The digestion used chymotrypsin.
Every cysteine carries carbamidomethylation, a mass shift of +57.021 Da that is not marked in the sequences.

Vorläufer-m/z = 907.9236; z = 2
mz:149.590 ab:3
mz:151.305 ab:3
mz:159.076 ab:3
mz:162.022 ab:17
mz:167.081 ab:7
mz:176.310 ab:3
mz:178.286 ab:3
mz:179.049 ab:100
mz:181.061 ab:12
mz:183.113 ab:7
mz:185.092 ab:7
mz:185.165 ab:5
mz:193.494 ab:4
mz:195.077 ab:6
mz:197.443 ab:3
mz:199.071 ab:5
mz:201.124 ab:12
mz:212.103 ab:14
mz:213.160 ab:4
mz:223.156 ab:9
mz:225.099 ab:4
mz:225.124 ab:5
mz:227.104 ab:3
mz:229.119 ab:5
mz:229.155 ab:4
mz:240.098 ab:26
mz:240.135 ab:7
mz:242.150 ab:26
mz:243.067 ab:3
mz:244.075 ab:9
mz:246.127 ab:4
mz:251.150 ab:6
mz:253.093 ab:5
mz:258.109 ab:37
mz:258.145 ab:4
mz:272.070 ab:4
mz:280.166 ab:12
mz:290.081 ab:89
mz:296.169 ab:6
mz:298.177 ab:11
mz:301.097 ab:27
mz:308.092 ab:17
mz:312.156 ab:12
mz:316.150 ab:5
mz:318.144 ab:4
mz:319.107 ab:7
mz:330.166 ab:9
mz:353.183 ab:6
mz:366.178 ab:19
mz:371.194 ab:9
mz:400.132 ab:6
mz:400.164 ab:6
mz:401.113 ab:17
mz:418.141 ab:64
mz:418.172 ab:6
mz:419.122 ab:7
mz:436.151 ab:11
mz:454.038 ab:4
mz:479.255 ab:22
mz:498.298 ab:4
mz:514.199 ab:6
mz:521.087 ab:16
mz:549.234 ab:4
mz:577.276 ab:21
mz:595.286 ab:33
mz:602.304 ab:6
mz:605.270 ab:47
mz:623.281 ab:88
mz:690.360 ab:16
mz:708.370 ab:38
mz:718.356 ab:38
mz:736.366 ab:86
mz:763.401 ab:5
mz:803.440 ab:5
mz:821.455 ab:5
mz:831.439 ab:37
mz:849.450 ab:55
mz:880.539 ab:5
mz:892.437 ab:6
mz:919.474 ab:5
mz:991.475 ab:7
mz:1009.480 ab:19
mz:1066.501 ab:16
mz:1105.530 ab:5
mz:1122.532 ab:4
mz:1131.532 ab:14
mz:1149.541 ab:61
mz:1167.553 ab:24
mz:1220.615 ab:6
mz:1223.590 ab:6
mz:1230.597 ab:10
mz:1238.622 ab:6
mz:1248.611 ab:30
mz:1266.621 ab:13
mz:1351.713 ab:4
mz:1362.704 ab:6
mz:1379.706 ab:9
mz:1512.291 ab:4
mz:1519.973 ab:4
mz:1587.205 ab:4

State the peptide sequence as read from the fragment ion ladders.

Precursor record: m/z 907.9236 | charge 2+ | neutral mass 1813.833 Da.

Reading from the C-terminal end, the y series starts at water plus a proton (19.018):
y1 179.049: +160.031 = C(+57.02)
y2 308.092: +129.043 = E
y3 436.151: +128.059 = Q
y4 549.234: +113.083 = L/I
Remaining mass between the last y ion and MH+: 1265.61 = a gap of unknown composition

The b-ion series, read from the N-terminus, with a start of 1.007 (one proton):
b2 258.109: +257.102 = possibly A + W, or C(+57.02) + P, or E + Q (order not shown)
b3 371.194: +113.085 = L/I
b5 623.281: +252.087 = possibly D + H (order not shown)
b6 736.366: +113.085 = L/I
b7 849.450: +113.084 = L/I
b8 1009.480: +160.030 = C(+57.02)
b9 1066.501: +57.021 = G
b10 1167.553: +101.052 = T
b11 1266.621: +99.068 = V
b12 1379.706: +113.085 = L/I
Between the last b ion and the whole peptide (MH+ - H2O): 417.12 = a gap of unknown composition

Result: [gap 257.102]L[gap 252.087]LLCGTVLQEC, incomplete where a mass is shown. Any L could be I.

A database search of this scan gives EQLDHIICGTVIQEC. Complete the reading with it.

EQ weighs 257.101, for the gap of 257.102.
DH weighs 252.086, for the gap of 252.087.
Calculated mass 1813.834 Da; observed 1813.833 Da.

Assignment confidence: 99%
Ions assigned: 179.049 [y1] | 290.081 [y2-18] | 623.281 [b5] | 736.366 [b6] | 418.141 [y3-18] | 1149.541 [b10-18] | 849.450 [b7] | 605.270 [b5-18] | 718.356 [b6-18] | 708.370 [a6] | 831.439 [b7-18] | 258.109 [b2] | 595.286 [a5] | 1248.611 [b11-18] | 301.097 [int CGT-18] | 240.098 [b2-18] | 242.150 [int QL] | 1167.553 [b10] | 366.178 [int LDH] | 1009.480 [b8] | 308.092 [y2] | 1066.501 [b9] | 690.360 [b12^2] | 1266.621 [b11] | 201.124 [int TV] | 436.151 [y3] | 223.156 [int HI-28] | 371.194 [b3] | 1379.706 [b12] | 240.135 [int GTV-18] | 419.122 [y3-17] | 319.107 [int CGT] | 183.113 [int TV-18] | 991.475 [b8-18] | 251.150 [int HI] | 353.183 [b3-18] | 1238.622 [a11] | 253.093 [int DH] | 229.119 [int LD] | 821.455 [a7] | 185.165 [int VI-28] | 1351.713 [a12] | 549.234 [y4] | 258.145 [int GTV] | 225.099 [int DH-28] | 213.160 [int VI] | 159.076 [int GT]